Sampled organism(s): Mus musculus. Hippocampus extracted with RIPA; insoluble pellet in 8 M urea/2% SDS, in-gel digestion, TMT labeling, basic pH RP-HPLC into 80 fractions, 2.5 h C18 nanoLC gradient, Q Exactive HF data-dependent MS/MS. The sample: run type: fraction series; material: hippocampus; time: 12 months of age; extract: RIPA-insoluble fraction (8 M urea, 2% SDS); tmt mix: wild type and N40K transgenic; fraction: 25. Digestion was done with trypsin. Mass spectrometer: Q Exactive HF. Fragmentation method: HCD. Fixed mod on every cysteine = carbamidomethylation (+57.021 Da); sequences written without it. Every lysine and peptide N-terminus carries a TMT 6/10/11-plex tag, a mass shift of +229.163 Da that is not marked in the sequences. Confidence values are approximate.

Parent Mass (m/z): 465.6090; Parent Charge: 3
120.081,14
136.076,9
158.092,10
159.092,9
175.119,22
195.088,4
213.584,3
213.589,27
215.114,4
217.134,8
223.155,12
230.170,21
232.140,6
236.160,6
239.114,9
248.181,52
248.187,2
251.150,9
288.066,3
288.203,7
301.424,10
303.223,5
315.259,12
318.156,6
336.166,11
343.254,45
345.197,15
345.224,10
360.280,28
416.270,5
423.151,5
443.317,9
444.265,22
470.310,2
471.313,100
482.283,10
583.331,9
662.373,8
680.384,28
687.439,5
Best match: LQPFPTHIGR (prob. 0.99)
Modifications: only the fixed ones; Elemental formula: C62[13C]4H104N17[15N]O15; Calculated monoisotopic mass: 1393.8033 Da; Mass error: +1.3 ppm; From protein: ARF GTPase-activating protein GIT2 (Git2, Q9JLQ2); Taxon: Mus musculus; Observed mass: 1393.805 Da
Peak assignments: 120.081 -> imm(F) | 158.092 -> y1-NH3+ | 175.119 -> y1+ | 215.114 -> y2-NH3+ | 223.155 -> internal HI-CO | 230.170 -> tag ion | 232.140 -> y2+ | 239.114 -> internal TH | 251.150 -> internal HI | 315.259 -> a1+ | 318.156 -> internal PTH-H2O | 336.166 -> internal PTH | 343.254 -> b1+ | 345.224 -> y3+ | 443.317 -> a2+ | 471.313 -> b2+ | 482.283 -> y4+ | 583.331 -> y5+ | 662.373 -> y6-H2O+ | 680.384 -> y6+